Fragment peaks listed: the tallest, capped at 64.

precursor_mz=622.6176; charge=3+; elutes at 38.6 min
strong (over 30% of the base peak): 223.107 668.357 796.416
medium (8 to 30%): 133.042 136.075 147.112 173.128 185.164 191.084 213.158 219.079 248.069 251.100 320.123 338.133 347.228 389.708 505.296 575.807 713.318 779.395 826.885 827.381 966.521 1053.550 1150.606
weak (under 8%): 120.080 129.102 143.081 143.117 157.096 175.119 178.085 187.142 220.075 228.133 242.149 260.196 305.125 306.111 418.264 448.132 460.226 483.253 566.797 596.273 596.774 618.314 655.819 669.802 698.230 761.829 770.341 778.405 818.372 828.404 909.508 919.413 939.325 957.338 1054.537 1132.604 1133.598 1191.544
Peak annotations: {"223.107": "a2", "668.357": "y6", "796.416": "y7", "1150.606": "y11", "505.296": "y5", "251.100": "b2", "575.807": "y11++", "136.075": "imm(Y)", "966.521": "y9", "779.395": "y7-NH3", "133.042": "imm(C(cam))", "338.133": "b3", "191.084": "int(SM-CO)", "389.708": "y7-H2O++", "320.123": "b3-H2O", "1053.550": "y10", "248.069": "int(SC(cam))", "219.079": "int(SM)", "347.228": "y3", "147.112": "y1", "418.264": "y4", "909.508": "y8", "306.111": "int(SMS)", "129.102": "y1-H2O", "957.338": "b9", "698.230": "b6-H2O", "655.819": "y12++", "939.325": "b9-H2O", "778.405": "y7-H2O", "1132.604": "y11-H2O", "260.196": "y2", "483.253": "int(PSGLQ)", "566.797": "y11-H2O++", "220.075": "int(SC(cam)-CO)", "242.149": "int(LQ)"}
Possible identities:
* SYSMSC(cam)PSGLQYSASLK, very strong
Elemental formula: C79H124N20O28S2
Calculated monoisotopic mass: 1864.8335 Da
Matched intensity: 71%
Bonds covered: 14 of 16
Protein match: Probable endochitinase (cht-1, Q11174)
Location: 506-522

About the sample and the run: The analysed material came from Caenorhabditis elegans. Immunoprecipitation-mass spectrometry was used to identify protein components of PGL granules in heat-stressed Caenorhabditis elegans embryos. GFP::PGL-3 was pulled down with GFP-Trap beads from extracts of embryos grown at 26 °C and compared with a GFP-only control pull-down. The sample: material: embryos; treatment: heat stress (26 °C); extract: GFP-Trap immunoprecipitation. Digested with trypsin. Acquisition: HCD on Orbitrap Exploris 480.